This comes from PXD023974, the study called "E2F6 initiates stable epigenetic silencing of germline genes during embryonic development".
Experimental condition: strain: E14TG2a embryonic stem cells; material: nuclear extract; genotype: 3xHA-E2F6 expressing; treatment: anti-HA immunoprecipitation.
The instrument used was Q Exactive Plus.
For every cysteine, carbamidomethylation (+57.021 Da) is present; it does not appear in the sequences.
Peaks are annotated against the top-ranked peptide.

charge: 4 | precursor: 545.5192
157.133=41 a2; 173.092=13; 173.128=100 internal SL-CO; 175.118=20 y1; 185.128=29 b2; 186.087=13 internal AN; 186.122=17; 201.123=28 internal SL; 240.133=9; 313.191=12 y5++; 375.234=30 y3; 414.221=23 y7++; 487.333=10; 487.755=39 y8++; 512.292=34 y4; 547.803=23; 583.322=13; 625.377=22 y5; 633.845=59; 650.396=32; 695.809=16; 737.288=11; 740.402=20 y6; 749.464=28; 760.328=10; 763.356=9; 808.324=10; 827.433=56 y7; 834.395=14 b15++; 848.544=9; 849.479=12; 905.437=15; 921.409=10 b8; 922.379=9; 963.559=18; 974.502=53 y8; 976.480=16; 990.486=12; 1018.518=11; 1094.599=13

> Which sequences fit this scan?
LAFKCDGEANVFSDLHSLR, 0.99

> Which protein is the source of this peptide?
LINE-1 type transposase domain-containing protein 1 (L1td1, Q587J6), residues 242 to 260.

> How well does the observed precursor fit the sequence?
A theoretical m/z of 545.5205 puts the error at -2.3 ppm.

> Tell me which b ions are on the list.
b2, b8 and b15.